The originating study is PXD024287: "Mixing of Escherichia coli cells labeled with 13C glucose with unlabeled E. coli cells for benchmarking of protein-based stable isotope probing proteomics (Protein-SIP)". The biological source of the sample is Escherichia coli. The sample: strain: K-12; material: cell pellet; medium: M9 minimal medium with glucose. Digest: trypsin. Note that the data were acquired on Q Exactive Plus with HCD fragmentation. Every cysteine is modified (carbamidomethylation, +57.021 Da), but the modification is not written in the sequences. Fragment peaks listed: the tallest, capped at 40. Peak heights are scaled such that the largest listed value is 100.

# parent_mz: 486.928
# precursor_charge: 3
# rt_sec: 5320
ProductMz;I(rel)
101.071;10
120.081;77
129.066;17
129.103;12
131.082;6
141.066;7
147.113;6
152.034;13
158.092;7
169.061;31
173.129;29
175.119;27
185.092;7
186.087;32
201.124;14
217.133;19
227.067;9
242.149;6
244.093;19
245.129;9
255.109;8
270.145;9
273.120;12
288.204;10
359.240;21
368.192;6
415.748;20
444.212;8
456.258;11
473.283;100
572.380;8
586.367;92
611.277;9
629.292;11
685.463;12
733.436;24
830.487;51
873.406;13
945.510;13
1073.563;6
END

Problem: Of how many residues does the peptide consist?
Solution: 13 residues in total.

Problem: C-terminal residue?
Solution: Arginine [R].

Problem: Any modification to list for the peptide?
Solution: No, nothing to report.

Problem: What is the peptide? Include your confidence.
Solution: GQSLQDPFLNALR, very high

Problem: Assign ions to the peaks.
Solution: Q immonium at 101.071, F immonium at 120.081, a2 at 158.092, b2-NH3 at 169.061, int. SL-CO at 173.129, y1 at 175.119, b2 at 186.087, int. SL at 201.124, int. PF-CO at 217.133, int. LQ at 242.149, int. QD at 244.093, int. PF at 245.129, b3-H2O at 255.109, b3 at 273.120, y2 at 288.204, y3 at 359.240, b4-H2O at 368.192, y7^2 at 415.748, int. SLQD at 444.212, y4-NH3 at 456.258, y4 at 473.283, y5 at 586.367, b6-H2O at 611.277, b6 at 629.292, y6 at 733.436, y7 at 830.487, b8 at 873.406, y8 at 945.510

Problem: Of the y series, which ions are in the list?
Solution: y1, y2, y3, y4, y5, y6, y7 and y8.

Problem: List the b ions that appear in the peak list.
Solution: b2, b3, b6 and b8.

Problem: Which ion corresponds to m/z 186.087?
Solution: The peak at m/z 186.087 belongs to b2, i.e. the first 2 residues (GQ), charge 1+.

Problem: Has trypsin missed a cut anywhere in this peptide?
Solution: Zero.